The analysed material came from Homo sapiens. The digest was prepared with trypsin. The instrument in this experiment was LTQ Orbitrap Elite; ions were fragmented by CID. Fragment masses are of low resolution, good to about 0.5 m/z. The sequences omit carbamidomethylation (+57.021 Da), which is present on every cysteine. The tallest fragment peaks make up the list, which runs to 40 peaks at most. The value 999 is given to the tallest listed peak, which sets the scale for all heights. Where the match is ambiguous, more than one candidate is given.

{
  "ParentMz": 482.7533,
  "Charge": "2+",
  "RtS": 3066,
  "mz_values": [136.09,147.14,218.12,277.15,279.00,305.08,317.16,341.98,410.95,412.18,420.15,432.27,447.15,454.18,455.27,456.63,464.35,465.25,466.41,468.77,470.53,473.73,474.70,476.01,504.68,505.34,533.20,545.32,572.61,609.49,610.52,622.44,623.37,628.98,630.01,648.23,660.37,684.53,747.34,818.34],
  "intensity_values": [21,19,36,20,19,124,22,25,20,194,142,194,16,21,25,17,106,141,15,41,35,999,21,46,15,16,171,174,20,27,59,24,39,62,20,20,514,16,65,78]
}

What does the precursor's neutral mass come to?
That works out to 963.492 Da: (m/z − 1.00728) × 2.

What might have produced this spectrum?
{"[Formyl]-LYDIDVAK": "high, 85%", "another sequence or form": "very low, 15%"}

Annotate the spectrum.
136.09 = Imm-Y, 147.14 = y1, 218.12 = y2, 277.15 = a2, 305.08 = b2, 317.16 = y3, 412.18 = y7²⁺, 420.15 = b3, 432.27 = y4, 473.73 = parent-H2O²⁺, 533.20 = b4, 545.32 = y5, 648.23 = b5, 660.37 = y6, 747.34 = b6, 818.34 = b7

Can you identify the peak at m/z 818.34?
mz=818.34; ion=b7; description=the first 7 residues (LYDIDVA), charge 1+

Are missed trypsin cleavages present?
It has none.

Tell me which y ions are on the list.
y1, y2, y3, y4, y5, y6 and y7.

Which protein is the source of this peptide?
Large ribosomal subunit protein uL23 (RPL23A, P62750), residues 116 to 123.